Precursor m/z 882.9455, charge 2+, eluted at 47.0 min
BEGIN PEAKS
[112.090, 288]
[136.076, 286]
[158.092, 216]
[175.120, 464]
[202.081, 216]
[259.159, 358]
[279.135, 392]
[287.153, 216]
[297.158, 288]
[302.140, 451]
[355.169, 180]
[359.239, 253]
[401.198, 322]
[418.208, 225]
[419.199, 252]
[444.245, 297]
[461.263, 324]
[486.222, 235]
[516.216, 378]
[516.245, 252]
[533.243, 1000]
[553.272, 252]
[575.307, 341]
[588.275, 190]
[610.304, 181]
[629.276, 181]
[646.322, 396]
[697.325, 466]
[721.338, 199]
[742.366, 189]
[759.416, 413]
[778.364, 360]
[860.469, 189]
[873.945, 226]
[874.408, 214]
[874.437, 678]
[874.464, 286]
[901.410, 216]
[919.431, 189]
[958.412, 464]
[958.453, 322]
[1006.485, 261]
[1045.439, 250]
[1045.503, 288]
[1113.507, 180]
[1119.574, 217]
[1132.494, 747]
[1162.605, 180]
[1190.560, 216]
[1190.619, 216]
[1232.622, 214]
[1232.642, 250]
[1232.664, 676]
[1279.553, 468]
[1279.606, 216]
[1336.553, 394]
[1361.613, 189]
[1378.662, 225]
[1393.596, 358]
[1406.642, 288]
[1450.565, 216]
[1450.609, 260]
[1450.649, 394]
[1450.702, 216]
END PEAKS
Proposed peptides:
#1 RFNDLITNSESEIAR (prob. 99%)
Formula: C74H121N23O27 | Theoretical neutral mass: 1763.8802 Da | Precursor error: -2.1 ppm | Share of listed intensity explained: 33% | Species: Mus musculus | Measured neutral mass: 1763.876 Da | Order not shown by the fragments: R1-D4, N8-E10, S11-E12, I13-A14
Assigned peaks: 175.120 y1, 359.239 y3, 575.307 y5, 1006.485 y9, 1119.574 y10, 1232.642 y11, 533.243 b4, 646.322 b5, 759.416 b6, 860.469 b7, 1190.560 b10, 1406.642 b12, 158.092 y1-NH3, 287.153 b2-NH3, 401.198 b3-NH3, 516.216 b4-NH3, 1378.662 a12, 873.945 prec-H2O 2+, 874.437 prec-NH3 2+

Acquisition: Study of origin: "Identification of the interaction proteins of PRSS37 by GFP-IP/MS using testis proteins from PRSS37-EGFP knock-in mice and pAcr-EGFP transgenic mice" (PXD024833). Source organism: Mus musculus. Protein digestion was performed with trypsin. What were the spectra measured on? TripleTOF 5600.